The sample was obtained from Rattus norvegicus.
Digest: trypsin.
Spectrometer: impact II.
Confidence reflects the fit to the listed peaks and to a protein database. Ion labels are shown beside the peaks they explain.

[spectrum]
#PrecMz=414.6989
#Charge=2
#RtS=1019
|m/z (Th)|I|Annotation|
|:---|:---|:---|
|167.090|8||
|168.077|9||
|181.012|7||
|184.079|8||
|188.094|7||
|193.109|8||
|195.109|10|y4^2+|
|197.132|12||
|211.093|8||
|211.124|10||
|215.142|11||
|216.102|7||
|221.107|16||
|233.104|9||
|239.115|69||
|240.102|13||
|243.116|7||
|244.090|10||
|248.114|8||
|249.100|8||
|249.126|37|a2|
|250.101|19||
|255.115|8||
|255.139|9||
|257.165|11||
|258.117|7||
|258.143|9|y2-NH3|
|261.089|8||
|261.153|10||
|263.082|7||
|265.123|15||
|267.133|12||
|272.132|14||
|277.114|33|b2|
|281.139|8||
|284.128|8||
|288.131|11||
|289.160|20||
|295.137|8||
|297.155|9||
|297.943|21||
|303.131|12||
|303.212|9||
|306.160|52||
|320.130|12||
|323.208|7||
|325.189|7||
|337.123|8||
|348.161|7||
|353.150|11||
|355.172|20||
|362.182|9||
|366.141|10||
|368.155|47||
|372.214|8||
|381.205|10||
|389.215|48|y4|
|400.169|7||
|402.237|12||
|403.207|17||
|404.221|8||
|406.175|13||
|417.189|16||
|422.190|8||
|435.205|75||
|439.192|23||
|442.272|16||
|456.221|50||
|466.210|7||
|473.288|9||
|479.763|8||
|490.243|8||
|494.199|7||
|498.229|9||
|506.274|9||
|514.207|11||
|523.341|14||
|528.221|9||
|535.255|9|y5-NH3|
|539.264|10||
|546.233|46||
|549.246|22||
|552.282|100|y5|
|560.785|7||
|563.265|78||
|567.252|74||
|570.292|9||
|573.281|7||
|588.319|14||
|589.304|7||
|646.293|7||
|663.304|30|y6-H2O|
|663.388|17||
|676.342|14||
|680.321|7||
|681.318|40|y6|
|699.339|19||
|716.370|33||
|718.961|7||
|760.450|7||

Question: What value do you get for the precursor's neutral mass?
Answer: 827.383 Da, which is the difference m/z − 1.00728 multiplied by 2.

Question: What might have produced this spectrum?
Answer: FEYGGQK
Assignment confidence: high

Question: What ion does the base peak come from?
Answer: The ion y5 accounts for m/z 552.282: the last 5 residues (YGGQK), charge 1+.

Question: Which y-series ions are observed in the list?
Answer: y4, y5 and y6.